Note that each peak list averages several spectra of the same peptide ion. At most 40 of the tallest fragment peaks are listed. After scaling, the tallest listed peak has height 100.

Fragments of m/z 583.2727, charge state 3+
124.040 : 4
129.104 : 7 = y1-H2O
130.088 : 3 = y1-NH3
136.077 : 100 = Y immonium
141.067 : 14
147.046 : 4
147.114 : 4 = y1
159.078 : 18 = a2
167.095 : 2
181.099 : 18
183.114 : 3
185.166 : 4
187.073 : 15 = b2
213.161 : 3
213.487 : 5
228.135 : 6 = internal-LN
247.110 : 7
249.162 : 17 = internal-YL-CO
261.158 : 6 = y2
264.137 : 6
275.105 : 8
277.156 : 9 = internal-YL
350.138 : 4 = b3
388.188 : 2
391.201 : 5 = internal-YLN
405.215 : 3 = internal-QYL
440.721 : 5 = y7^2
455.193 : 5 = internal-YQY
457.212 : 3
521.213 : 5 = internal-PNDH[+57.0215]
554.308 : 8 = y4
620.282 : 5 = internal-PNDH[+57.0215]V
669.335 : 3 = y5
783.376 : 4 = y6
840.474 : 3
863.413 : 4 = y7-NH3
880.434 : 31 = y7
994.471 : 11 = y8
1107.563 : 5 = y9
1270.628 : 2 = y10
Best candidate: GEYQYLNPNDH[+57.0215]VNK
Confidence: 98%
PTMs: carbamidomethylation on H11; Elemental formula: C76H110N22O26

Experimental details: The biological material was derived from Escherichia coli. Fragmentation was done with HCD.